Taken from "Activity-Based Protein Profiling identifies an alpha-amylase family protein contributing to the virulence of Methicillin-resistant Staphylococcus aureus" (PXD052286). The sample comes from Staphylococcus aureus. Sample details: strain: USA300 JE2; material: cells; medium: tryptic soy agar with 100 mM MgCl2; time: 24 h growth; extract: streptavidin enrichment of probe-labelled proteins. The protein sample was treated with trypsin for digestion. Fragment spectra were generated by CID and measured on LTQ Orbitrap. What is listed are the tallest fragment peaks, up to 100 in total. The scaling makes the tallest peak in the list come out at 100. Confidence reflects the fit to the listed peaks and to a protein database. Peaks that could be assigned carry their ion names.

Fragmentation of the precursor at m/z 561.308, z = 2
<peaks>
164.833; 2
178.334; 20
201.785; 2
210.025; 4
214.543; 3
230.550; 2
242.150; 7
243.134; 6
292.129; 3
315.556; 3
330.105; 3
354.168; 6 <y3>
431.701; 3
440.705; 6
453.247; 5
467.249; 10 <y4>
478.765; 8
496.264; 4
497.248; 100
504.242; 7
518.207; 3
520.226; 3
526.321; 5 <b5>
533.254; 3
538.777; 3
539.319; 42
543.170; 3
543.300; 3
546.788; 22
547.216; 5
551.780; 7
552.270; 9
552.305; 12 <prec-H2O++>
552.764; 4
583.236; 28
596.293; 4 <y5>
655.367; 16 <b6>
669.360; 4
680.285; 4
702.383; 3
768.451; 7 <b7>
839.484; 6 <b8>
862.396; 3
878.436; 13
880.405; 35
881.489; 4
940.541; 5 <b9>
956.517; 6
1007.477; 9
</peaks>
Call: LALDLEIATY
Estimated confidence: 0.65
Next best: LALDIEIATY (prob. 0.20); something else (prob. 0.15)
The I/L forms fit the peaks equally well.